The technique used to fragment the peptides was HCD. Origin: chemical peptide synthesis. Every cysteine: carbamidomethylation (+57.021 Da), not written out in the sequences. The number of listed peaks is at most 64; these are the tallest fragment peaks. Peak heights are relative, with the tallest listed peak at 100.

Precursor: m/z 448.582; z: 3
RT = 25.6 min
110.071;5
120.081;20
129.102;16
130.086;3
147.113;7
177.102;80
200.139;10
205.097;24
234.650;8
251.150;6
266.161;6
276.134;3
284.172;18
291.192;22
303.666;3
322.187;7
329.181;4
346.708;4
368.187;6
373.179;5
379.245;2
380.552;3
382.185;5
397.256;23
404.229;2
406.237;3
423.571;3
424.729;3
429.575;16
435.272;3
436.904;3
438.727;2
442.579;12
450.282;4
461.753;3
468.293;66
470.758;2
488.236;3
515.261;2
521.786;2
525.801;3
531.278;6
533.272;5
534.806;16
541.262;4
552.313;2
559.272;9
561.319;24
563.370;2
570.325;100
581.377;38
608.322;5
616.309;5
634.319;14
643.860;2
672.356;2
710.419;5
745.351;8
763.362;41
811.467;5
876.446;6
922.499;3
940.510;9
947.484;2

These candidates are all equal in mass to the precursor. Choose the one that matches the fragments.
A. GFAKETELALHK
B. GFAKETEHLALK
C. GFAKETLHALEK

A fits best. b and y ions with a match: 25 for A, 18 for B and 14 for C.

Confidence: very strong
Annotation:
y1: 147.113
y2: 284.172
y3: 397.256
y4: 468.293
y4^2: 234.650
y5: 581.377
y5^2: 291.192
y6: 710.419
y7: 811.467
y7^2: 406.237
y8: 940.510
y8^2: 470.758
y9^2: 534.806
y10^2: 570.325
y10^3: 380.552
y11^2: 643.860
y11^3: 429.575
b2: 205.097
b3: 276.134
b4: 404.229
b5: 533.272
b6: 634.319
b7: 763.362
b7^2: 382.185
b8: 876.446
b8^2: 438.727
b9: 947.484
y1-H2O: 129.102
y1-NH3: 130.086
y2-H2O: 266.161
y3-H2O: 379.245
y4-H2O: 450.282
y6-H2O^2: 346.708
y8-H2O: 922.499
y8-H2O^2: 461.753
y9-H2O^2: 525.801
y10-H2O^2: 561.319
b5-H2O: 515.261
b6-H2O: 616.309
b7-H2O: 745.351
b7-H2O^2: 373.179
b10-H2O^2: 521.786
a2: 177.102
p-H2O^3: 442.579
internal AK: 200.139
internal LH: 251.150
internal ALH: 322.187
internal AKE: 329.181
internal LALH: 435.272
internal KETE: 488.236
Imm-H: 110.071
Imm-F: 120.081